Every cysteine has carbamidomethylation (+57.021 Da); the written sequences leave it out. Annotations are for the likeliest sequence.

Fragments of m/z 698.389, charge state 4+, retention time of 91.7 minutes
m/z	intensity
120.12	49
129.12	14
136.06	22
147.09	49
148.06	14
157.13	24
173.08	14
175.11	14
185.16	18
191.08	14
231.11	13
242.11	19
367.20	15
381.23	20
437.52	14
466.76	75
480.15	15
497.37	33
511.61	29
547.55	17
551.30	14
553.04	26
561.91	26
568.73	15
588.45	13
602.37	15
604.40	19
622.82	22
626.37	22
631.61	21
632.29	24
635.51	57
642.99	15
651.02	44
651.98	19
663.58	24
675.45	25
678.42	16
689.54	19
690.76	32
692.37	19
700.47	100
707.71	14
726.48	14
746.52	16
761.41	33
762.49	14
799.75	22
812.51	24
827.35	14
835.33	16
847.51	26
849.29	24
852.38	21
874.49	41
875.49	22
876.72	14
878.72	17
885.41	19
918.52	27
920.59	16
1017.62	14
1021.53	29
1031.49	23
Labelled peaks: 120.12: imm. F | 129.12: y1-H2O | 136.06: imm. Y | 147.09: y1 | 157.13: a2 | 185.16: b2 | 381.23: b6(2+) | 466.76: y14(3+) | 561.91: b9(2+) | 602.37: y12(2+) | 604.40: y5 | 651.02: y13(2+) | 675.45: y6 | 746.52: y7 | 761.41: b6 | 762.49: b6 iso1 | 799.75: y16(2+) | 835.33: y17(2+) | 847.51: y8 | 874.49: b7 | 875.49: b7 iso1 | 918.52: y9 | 1017.62: y10 | 1021.53: b8
ID: LACRPYIFTASLPPSVVATAATSIRK
ID confidence: very strong, 99%
Chemical formula: C126H208N34O35S; Explained intensity: 43%; Cleavages seen: 16 of 25; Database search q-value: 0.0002

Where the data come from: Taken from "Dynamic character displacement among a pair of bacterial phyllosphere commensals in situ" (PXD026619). Species listed for the study: Rhizobium sp. Leaf68 and Sphingomonas sp. Leaf257. Protein cleavage by trypsin. Measured on Orbitrap Fusion (HCD). Fragment m/z values are accurate only to about 0.5.